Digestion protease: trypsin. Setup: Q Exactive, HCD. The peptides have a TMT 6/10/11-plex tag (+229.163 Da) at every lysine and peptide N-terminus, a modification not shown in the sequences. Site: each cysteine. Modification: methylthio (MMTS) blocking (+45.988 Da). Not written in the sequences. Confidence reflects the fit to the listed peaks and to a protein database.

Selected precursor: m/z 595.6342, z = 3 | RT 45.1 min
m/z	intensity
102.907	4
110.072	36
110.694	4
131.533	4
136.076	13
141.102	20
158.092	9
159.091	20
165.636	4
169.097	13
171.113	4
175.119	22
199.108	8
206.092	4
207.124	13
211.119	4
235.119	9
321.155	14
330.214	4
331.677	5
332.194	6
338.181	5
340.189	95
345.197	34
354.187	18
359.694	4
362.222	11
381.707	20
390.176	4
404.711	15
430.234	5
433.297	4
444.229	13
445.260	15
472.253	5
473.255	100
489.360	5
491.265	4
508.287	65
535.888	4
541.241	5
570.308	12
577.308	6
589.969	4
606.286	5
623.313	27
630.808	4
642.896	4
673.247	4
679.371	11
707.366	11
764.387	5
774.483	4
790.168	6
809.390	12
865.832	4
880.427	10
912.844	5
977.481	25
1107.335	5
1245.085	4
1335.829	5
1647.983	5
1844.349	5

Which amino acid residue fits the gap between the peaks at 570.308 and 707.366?
The separation is 137.058, consistent with histidine (H) at residue mass 137.059.

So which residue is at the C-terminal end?
Residue: arginine (R).

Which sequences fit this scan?
DQPHTPAWN[+0.9840]AVYR
Reliability: 99%
Close rivals: none in contention

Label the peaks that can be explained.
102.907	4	?
110.072	36	immonium H
110.694	4	?
131.533	4	?
136.076	13	immonium Y
141.102	20	int. PA-CO
158.092	9	y1-NH3
159.091	20	immonium W
165.636	4	?
169.097	13	int. PA
171.113	4	int. AV
175.119	22	y1
199.108	8	int. TP
206.092	4	?
207.124	13	int. PH-CO
211.119	4	?
235.119	9	int. PH
321.155	14	y2-NH3
330.214	4	?
331.677	5	?
332.194	6	?
338.181	5	y2
340.189	95	?
345.197	34	b1
354.187	18	b4++
359.694	4	?
362.222	11	?
381.707	20	?
390.176	4	?
404.711	15	b5++
430.234	5	?
433.297	4	?
444.229	13	b6-H2O++
445.260	15	a2
472.253	5	?
473.255	100	b2
489.360	5	?
491.265	4	y4-NH3
508.287	65	y4
535.888	4	?
541.241	5	int. PAWN[+0.9840]A
570.308	12	b3
577.308	6	?
589.969	4	?
606.286	5	y5-NH3
623.313	27	y5
630.808	4	?
642.896	4	?
673.247	4	?
679.371	11	a4
707.366	11	b4
764.387	5	?
774.483	4	?
790.168	6	?
809.390	12	y6
865.832	4	?
880.427	10	y7
912.844	5	?
977.481	25	y8
1107.335	5	?
1245.085	4	?
1335.829	5	?
1647.983	5	?
1844.349	5	?

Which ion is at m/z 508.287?
Identity of m/z 508.287: y4 - the last 4 residues (AVYR), charge 1+.

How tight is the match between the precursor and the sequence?
Expected m/z 595.6354; deviation -2.1 ppm.

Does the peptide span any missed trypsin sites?
No, none.